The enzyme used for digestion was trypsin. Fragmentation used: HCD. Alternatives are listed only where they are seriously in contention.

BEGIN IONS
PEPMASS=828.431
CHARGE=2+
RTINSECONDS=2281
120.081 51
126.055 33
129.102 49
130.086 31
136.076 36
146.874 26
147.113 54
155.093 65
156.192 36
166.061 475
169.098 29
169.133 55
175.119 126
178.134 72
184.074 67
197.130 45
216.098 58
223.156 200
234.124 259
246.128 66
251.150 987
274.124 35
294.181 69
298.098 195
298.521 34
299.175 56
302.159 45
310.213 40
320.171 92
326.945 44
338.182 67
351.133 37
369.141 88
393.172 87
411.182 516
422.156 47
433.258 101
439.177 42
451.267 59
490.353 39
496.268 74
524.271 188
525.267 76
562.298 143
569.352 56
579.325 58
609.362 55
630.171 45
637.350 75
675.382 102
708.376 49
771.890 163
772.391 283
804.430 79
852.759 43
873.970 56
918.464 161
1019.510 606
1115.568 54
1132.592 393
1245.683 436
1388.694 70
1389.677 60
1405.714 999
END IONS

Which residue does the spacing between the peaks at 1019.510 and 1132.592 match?
They sit 113.082 apart, and that matches leucine or isoleucine (L/I) (residue mass 113.084).

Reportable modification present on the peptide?
Yes, the peptide carries carbamidomethylation on C3.

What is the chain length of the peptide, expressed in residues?
Residues: 14.

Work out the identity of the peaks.
175.119: y(1)+ +R, 562.298: y(5)+, 675.382: y(6)+ +I, 804.430: y(7)+ +E, 918.464: y(8)+ +N, 1019.510: y(9)+ +T, 1132.592: y(10)+ +I, 1245.683: y(11)+ +L, 1405.714: y(12)+ +C[Carbamidomethyl], 771.890: y(13)++ +H, 251.150: b(2)+ +IH, 411.182: b(3)+ +C[Carbamidomethyl], 524.271: b(4)+ +L, 637.350: b(5)+ +I, 1115.568: y(10)-NH3+, 1388.694: y(12)-NH3+, 393.172: b(3)-H2O+, 223.156: a(2)+, 496.268: a(4)+, 216.098: TN internal, 246.128: C[Carbamidomethyl]L-CO internal, 274.124: C[Carbamidomethyl]L internal, 298.098: HC[Carbamidomethyl] internal, 772.391: y(13)++ isotope

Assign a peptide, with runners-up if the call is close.
IHC[Carbamidomethyl]LITNEISNSVR
Conf.: 99%

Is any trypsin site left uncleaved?
No, none.

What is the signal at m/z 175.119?
Peak at m/z 175.119, assigned y(1)+: the last residue (R), charge 1+.

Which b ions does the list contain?
b2, b3, b4 and b5.